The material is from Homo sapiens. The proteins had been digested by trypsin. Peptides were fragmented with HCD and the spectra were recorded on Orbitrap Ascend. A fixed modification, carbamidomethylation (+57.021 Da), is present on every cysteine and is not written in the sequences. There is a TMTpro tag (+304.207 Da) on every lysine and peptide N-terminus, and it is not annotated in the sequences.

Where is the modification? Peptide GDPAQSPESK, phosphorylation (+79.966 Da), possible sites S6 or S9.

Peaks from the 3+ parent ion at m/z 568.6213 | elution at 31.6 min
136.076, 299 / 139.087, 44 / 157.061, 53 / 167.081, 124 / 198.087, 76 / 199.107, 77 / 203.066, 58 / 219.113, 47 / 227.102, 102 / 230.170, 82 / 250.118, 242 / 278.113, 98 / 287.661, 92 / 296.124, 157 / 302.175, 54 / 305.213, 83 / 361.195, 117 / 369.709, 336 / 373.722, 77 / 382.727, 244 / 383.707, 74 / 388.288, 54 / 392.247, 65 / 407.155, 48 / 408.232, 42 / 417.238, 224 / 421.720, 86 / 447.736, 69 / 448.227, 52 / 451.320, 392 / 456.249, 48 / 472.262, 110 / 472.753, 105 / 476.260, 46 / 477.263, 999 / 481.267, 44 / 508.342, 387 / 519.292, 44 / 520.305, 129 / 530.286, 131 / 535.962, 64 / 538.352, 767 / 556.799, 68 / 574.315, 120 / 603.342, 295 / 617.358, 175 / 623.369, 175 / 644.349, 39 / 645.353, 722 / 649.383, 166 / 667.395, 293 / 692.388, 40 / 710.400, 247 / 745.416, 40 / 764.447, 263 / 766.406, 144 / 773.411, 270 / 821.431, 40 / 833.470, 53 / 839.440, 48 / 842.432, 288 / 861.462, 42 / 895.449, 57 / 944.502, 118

The ion evidence from y2 at 538.352, y3 at 667.395 and y4 at 764.447 matches a modified S6 and not a modification on S9. The modification is located at S6, i.e. GDPAQS[Phospho]PESK.

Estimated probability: 0.99
Fragment ions:
- 199.11: internal PE-CO
- 227.10: internal PE
- 305.21: whole tag
- 373.72: y4-H2O++
- 382.73: y4++
- 417.24: y5-H3PO4++
- 451.32: y1
- 477.26: b2
- 481.27: y6-H3PO4++
- 535.96: p-H3PO4+++
- 538.35: y2
- 574.32: b3
- 617.36: a4
- 645.35: b4
- 649.38: y3-H2O
- 667.40: y3
- 745.42: a5
- 764.45: y4
- 773.41: b5
- 833.47: y5-H3PO4
- 842.43: b6-H3PO4